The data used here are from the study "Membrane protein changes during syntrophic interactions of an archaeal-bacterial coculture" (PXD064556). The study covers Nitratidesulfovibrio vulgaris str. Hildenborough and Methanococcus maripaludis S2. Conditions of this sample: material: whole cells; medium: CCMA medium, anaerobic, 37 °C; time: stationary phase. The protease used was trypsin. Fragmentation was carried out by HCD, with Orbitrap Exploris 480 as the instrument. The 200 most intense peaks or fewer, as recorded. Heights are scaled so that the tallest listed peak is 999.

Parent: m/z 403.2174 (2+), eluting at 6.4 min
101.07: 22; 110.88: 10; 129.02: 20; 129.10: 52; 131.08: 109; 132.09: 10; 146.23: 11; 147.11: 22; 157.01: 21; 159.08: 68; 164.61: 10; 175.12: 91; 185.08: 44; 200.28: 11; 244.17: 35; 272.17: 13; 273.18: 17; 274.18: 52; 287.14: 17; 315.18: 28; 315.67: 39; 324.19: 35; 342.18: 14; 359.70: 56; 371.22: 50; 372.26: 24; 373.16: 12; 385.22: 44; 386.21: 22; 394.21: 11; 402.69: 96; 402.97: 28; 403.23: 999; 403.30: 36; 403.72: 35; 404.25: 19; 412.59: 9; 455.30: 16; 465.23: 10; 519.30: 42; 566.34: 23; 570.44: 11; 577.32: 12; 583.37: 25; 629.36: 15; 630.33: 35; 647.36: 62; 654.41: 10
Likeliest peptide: SAQM[Oxidation]KPK
Probability correct: 0.99
Modifications: oxidation on M4
Formula: C33H60N10O11S
Mass error: +4.8 ppm
Bond coverage: 6 of 6
Observed mass: 804.420 Da
Residues the ladder does not order: none
Labelled peaks:
immonium Q 101.07
y1-H2O 129.10
a2 131.08
a2 isotope 132.09
y1 147.11
b2 159.08
y2 244.17
b3 287.14
y5-NH3^2+ 315.67
y5^2+ 324.19
y6^2+ 359.70
precursor-CH4SO^2+ 371.22
y3 372.26
precursor-H2O^2+ 394.21
y4-CH4SO 455.30
y4 519.30
y5-NH3 630.33
y5 647.36